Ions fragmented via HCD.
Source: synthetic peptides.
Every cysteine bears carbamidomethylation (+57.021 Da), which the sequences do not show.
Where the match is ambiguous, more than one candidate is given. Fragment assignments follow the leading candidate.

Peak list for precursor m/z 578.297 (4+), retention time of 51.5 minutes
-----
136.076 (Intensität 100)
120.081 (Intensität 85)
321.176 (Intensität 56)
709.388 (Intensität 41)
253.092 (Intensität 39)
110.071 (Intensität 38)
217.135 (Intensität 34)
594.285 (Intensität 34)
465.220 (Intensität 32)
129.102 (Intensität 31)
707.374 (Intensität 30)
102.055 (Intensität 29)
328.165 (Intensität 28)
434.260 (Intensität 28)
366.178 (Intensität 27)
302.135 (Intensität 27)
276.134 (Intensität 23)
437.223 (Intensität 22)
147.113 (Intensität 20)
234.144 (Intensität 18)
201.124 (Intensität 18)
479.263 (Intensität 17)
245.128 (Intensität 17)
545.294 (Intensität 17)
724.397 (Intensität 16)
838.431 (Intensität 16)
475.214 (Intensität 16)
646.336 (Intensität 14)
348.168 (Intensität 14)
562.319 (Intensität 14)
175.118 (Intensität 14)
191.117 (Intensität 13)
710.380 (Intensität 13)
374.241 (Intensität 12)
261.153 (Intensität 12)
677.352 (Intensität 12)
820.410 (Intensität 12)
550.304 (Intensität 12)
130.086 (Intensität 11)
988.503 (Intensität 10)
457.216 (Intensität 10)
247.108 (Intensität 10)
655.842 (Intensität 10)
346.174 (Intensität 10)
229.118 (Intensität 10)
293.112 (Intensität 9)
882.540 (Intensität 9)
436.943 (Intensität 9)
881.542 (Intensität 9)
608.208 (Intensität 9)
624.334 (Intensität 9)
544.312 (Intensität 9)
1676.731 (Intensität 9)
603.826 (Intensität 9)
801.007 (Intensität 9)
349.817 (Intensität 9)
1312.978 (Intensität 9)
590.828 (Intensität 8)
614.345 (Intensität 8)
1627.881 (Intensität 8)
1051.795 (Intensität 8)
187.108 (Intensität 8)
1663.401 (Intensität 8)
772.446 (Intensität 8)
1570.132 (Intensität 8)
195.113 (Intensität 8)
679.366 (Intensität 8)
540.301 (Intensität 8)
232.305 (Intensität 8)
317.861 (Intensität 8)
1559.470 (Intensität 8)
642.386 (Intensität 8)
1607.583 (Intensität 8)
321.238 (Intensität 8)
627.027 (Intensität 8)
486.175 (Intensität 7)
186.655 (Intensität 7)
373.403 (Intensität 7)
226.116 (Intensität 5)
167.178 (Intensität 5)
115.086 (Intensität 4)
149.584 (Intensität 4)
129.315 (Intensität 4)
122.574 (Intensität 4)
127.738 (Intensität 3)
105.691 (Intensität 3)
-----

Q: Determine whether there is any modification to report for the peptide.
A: The answer is no.

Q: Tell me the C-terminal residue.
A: It is lysine (K).

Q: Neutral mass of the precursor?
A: 2309.159 Da, from (m/z − 1.00728) × 4.

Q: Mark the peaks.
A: {"147.113": "y1", "234.144": "y2", "321.176": "y3", "434.260": "y4", "562.319": "y5", "709.388": "y6", "838.431": "y7", "253.092": "b2", "366.178": "b3", "479.263": "b4", "594.285": "b5", "707.374": "b6", "540.301": "b9++", "590.828": "b10++", "437.223": "b11+++", "129.102": "y1-H2O", "130.086": "y1-NH3", "544.312": "y5-H2O", "545.294": "y5-NH3", "820.410": "y7-H2O", "348.168": "b3-H2O", "646.336": "b11-H2O++", "201.124": "IS internal", "217.135": "PF-CO internal", "229.118": "DL internal", "245.128": "PF internal", "276.134": "FQ internal", "293.112": "EY internal", "328.165": "PFT-H2O internal", "346.174": "PFT internal", "102.055": "imm. E", "110.071": "imm. H", "120.081": "imm. F", "136.076": "imm. Y"}

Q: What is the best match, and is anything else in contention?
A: HDLLDLKPFTEYEFQISSK, 99%

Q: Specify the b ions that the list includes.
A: b2, b3, b4, b5, b6, b9, b10 and b11.

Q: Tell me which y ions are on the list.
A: y1, y2, y3, y4, y5, y6 and y7.

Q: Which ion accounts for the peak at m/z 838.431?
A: The peak at m/z 838.431 is assigned to y7, which represents the last 7 residues (EFQISSK), charge 1+.